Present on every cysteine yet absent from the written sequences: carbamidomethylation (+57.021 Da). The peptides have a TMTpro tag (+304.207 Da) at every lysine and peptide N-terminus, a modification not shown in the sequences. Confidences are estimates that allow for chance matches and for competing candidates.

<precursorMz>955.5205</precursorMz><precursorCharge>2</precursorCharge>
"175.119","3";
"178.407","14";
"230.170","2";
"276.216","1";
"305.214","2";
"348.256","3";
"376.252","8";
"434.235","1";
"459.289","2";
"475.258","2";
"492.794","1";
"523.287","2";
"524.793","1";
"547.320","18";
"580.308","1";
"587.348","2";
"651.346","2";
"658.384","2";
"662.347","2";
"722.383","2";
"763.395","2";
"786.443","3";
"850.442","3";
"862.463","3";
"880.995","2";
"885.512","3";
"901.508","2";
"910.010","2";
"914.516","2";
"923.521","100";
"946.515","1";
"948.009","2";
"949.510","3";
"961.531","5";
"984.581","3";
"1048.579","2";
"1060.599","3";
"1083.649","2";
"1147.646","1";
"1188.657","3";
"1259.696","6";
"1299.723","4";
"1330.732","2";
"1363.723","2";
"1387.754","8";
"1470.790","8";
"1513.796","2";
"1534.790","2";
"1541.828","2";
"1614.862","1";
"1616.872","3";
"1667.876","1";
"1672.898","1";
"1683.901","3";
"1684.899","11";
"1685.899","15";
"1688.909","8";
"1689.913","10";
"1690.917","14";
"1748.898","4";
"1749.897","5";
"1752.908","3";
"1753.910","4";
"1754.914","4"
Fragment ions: {"y1": 175.119, "y4": 434.235, "y5": 547.320, "y6": 662.347, "y7": 763.395, "y8": 862.463, "y9": 961.531, "y10": 1060.599, "y11": 1188.657, "y12": 1259.696, "y13": 1330.732, "y14": 1387.754, "y15": 1534.790, "b1": 376.252, "b2": 523.287, "b3": 580.308, "b4": 651.346, "b5": 722.383, "b6": 850.442, "b7": 949.510, "b8": 1048.579, "b9": 1147.646, "b11": 1363.723, "y15-CH4SO": 1470.790, "b2-CH4SO": 459.289, "b4-CH4SO": 587.348, "b5-CH4SO": 658.384, "b6-CH4SO": 786.443, "b7-CH4SO": 885.512, "b8-CH4SO": 984.581, "b9-CH4SO": 1083.649, "b11-CH4SO": 1299.723, "b14-H2O": 1616.872, "a1": 348.256, "precursor-CH4SO++": 923.521, "precursor-H2O++": 946.515, "intact tag": 305.214}
Interpretation: AM(ox)GAAQVVVTDLSATR
Probability correct: 0.99
Theoretical neutral mass: 1909.0264 Da | Precursor error: +0.0 ppm | Intensity explained: 65% | Backbone bonds with an ion: 13 of 15 | Protein's organism: Homo sapiens | Neutral mass: 1909.026 Da | Order not fixed by the main ion series: S13-T15

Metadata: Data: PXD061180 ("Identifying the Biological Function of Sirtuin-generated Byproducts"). Sample origin: Homo sapiens. Recorded for this sample: strain: HCT116; material: cell lysate; extract: soluble fraction after 48-58 °C heat gradient; multiplexed treatments: water control, O-acetyl-ADP-ribose, ADP-ribose, nicotinamide, NAD, AMP (1 mM each). The peptides come from proteins digested with trypsin. Instrument used: Orbitrap Fusion Lumos. Fragmentation used: HCD.